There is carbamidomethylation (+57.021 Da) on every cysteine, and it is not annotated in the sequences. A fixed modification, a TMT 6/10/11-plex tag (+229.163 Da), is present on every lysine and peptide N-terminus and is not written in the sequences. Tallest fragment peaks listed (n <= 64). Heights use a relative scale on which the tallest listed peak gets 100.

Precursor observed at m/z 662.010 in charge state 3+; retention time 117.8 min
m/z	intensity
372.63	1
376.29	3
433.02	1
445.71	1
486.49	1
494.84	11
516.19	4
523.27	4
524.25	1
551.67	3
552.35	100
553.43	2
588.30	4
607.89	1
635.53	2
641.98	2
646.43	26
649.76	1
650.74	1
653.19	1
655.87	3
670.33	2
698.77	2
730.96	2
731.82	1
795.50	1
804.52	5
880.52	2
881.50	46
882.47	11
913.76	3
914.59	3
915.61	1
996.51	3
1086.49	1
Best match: AATDREDDPNFFK
Est. probability: 0.99
Formula: C82[13C]8H136N20[15N]2O28
Calculated monoisotopic mass: 1983.0104 Da
Cleavages seen: 5 of 12
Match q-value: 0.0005
Termini: one end was not made by the enzyme
What each peak is: y1 at 376.29, y2 at 523.27, y5 at 881.50, y6 at 996.51, b4 at 588.30, b7^2 at 494.84, b8^2 at 552.35, y2 M+1 at 524.25, y5 M+1 at 882.47

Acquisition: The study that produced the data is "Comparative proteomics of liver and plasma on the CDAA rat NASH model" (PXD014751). organism=Rattus norvegicus. Recorded for this sample: strain: Han Wistar (RjHan:WI); time: 12 weeks on diet; diet: CDAA and CSAA animals mixed in one TMT plex. Proteins were cut into peptides with trypsin. MS2 spectra: CID, acquired on Orbitrap Fusion Lumos. Low-resolution MS/MS; allow 0.5 m/z on fragment masses.